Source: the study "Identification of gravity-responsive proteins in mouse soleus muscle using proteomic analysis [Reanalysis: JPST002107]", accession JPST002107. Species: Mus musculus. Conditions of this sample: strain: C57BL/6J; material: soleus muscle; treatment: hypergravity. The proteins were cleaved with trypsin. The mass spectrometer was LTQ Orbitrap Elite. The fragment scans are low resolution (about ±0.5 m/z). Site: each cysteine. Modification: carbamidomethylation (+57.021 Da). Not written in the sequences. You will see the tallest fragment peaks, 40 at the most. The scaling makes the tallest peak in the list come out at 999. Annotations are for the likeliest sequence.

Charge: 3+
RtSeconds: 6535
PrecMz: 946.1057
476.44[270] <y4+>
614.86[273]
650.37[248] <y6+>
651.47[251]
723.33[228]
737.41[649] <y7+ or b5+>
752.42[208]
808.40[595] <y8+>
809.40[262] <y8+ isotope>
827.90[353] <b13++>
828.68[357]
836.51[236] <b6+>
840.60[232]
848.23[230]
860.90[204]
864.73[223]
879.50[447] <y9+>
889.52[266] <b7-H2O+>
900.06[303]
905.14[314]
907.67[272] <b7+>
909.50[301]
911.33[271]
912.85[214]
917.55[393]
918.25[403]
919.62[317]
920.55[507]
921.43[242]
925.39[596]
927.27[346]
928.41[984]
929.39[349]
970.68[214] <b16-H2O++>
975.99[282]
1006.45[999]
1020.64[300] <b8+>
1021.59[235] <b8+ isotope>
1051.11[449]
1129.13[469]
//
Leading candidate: (carb)-EKLCYVALDFENEMATAASSSSLEK
Reliability: outside chance, 25%
Other contenders: EK(carb)LCYVALDFENEMATAASSSSLEK, outside chance, 5%
Same sequence; the site is what is uncertain.
Observed mass: 2835.295 Da